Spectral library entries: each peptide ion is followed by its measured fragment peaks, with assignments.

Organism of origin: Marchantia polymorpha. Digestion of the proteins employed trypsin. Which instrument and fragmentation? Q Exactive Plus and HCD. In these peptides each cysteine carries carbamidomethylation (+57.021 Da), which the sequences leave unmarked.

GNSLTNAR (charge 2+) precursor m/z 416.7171
(101.072,2.7)
(104.053,2.7)
(112.087,3.5) (imm R-17)
(115.050,5.0)
(122.081,2.9)
(127.050,20.9)
(129.102,7.2)
(130.086,2.3)
(139.073,2.2)
(144.077,3.9) (a2)
(147.112,4.8)
(155.045,17.6) (b2-17)
(155.118,2.7)
(157.061,3.5)
(158.092,5.6) (y1-17)
(172.071,30.8) (b2)
(173.129,12.3) (int(SL-28))
(175.119,38.6) (y1)
(186.087,2.3) (int(NA))
(198.058,3.8)
(199.106,3.9)
(201.123,5.5) (int(SL))
(211.104,14.3)
(214.082,6.5)
(223.103,4.1)
(224.067,5.3)
(226.118,2.8)
(229.129,3.7) (y2-17)
(231.108,2.3) (a3)
(232.141,2.2)
(241.093,24.3) (b3-18)
(242.076,7.9) (b3-17)
(242.150,4.7)
(246.155,8.4) (y2)
(259.103,12.3) (b3)
(269.124,6.6)
(272.139,3.3)
(283.137,5.7)
(284.139,10.6)
(309.155,10.0)
(322.179,22.5) (y6-18^2+)
(326.182,3.0)
(327.166,20.2)
(343.172,4.1) (y3-17)
(360.198,17.8) (y3)
(362.175,7.9)
(370.688,2.3)
(379.204,2.3) (y7-18^2+)
(381.222,4.6)
(382.212,2.2)
(390.686,4.5)
(398.207,2.4)
(399.192,9.6)
(399.242,2.7)
(399.700,2.7)
(443.237,2.8) (y4-18)
(444.221,3.5) (y4-17)
(461.246,100.0) (y4)
(471.230,2.8)
(555.275,2.3)
(574.330,25.8) (y5)
(643.354,5.1) (y6-18)
(661.362,50.5) (y6)
(671.349,2.6)
P(correct): 0.99

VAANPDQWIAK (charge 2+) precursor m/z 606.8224
(101.071,51.8) (imm Q)
(113.071,11.3)
(120.081,19.1)
(129.102,47.3) (y1-18)
(130.086,12.9) (y1-17)
(131.081,16.2)
(136.075,32.9)
(141.065,35.0)
(143.081,12.6)
(143.118,43.8) (a2)
(147.112,24.1) (y1)
(158.092,19.4)
(159.076,19.0)
(169.060,9.3)
(169.097,11.4)
(171.112,82.6) (b2)
(173.128,10.3)
(175.119,32.1)
(185.165,9.3)
(186.087,19.6)
(197.128,13.6)
(201.123,11.8) (y2-17)
(207.112,9.5)
(212.102,9.5)
(218.150,14.8) (y2)
(223.107,11.0)
(225.043,8.7)
(239.094,11.3)
(242.149,27.1) (b3)
(244.092,30.9)
(244.165,19.3)
(257.123,10.1) (int(AAN))
(269.124,16.2)
(311.170,10.9)
(322.154,9.7)
(341.144,8.8) (int(PDQ))
(343.161,9.2)
(384.150,12.8)
(402.160,25.3)
(405.222,14.4)
(429.228,41.8) (y7^2+)
(469.222,39.4)
(486.249,16.7) (y8^2+)
(518.249,21.9)
(534.265,31.2)
(549.260,9.2)
(598.258,40.5)
(628.355,10.8)
(645.370,9.9) (y5)
(647.350,51.8)
(711.346,80.5)
(746.419,19.1)
(810.412,19.9)
(839.379,8.9)
(857.449,100.0) (y7)
(861.447,38.4)
(925.444,39.1)
(971.492,17.8) (y8)
(972.478,14.1)
(989.503,9.0)
(1036.470,9.0)
(1042.519,25.7) (y9)
(1053.492,11.2)
(1113.547,12.8)
P(correct): 0.99